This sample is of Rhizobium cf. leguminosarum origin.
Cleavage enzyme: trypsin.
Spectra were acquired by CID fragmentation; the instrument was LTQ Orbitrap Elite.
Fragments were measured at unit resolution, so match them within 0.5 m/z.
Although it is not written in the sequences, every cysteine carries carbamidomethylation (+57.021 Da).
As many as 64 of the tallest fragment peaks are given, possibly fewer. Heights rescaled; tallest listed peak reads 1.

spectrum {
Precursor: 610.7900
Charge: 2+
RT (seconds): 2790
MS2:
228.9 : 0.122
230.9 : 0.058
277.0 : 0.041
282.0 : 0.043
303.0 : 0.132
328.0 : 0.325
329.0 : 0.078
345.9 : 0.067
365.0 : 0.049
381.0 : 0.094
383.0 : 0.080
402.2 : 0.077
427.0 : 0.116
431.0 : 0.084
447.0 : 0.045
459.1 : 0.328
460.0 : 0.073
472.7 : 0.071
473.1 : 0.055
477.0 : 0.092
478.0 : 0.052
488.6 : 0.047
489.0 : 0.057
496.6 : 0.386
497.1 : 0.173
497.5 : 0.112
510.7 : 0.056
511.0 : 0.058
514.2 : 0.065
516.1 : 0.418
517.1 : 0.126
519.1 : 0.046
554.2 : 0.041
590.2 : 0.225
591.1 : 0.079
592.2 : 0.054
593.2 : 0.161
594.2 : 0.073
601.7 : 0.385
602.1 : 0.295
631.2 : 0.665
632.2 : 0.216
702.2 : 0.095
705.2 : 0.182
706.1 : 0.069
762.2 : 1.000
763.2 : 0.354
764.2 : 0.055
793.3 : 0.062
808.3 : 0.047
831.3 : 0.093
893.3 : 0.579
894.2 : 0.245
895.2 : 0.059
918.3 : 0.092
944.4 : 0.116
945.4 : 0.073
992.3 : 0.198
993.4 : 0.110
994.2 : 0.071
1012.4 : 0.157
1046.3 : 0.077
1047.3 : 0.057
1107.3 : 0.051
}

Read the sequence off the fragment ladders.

Precursor m/z = 610.7900, charge = 2+, neutral mass = 1219.565 Da.

We read the y series from the C-terminus, starting from water plus a proton (19.018):
y2 303.0: +284.0 = a mass that would fit F + H, or H + M(+15.99), or K/Q + R
y3 402.2: +99.2 = V
y? 516.1: +113.9 = perhaps N, or G + G
y? 631.2: +115.1 = D
y? 762.2: +131.0 = M
y? 893.3: +131.1 = M
y? 992.3: +99.0 = V
y? 1107.3: +115.0 = D
Final y -> MH+: 113.3 = L/I

In the b series, reading runs from the N-terminus and begins at a proton (1.007):
b2 228.9: +227.9 = a mass that would fit D + L/I, or E + V, or M + P, or N + N
b3 328.0: +99.1 = V
b5 590.2: +262.2 = a mass that would fit D + F, or D + M(+15.99), or M + M, or V + Y
b6 705.2: +115.0 = D
b? 918.3: +213.1 = a mass that would fit G + R, or N + V
b? 1046.3: +128.0 = K/Q
Last b -> MH+ - H2O (whole peptide): 156.3 = R

So far the sequence reads LDVMMD<113.9>V(K/Q)R, with masses in place of the unread parts. I and L are not distinguished.

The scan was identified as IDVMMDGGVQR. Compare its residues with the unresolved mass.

Gap 113.9 -> GG (114.043)
The peptide's calculated mass is 1219.569 Da.

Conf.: confident, 99%
Annotated peaks: 303.0 = y2 | 402.2 = y3 | 516.1 = y5 | 631.2 = y6 | 762.2 = y7 | 893.3 = y8 | 447.0 = y8^2 | 992.3 = y9 | 496.6 = y9^2 | 1107.3 = y10 | 554.2 = y10^2 | 228.9 = b2 | 328.0 = b3 | 590.2 = b5 | 705.2 = b6 | 918.3 = b9 | 1046.3 = b10 | 431.0 = a4 | 459.1 = y4 or b4 | 601.7 = precursor-18^2 | 517.1 = y5 13C | 591.1 = b5 13C | 632.2 = y6 13C | 706.1 = b6 13C | 763.2 = y7 13C | 894.2 = y8 13C | 993.4 = y9 13C | 1047.3 = b10 13C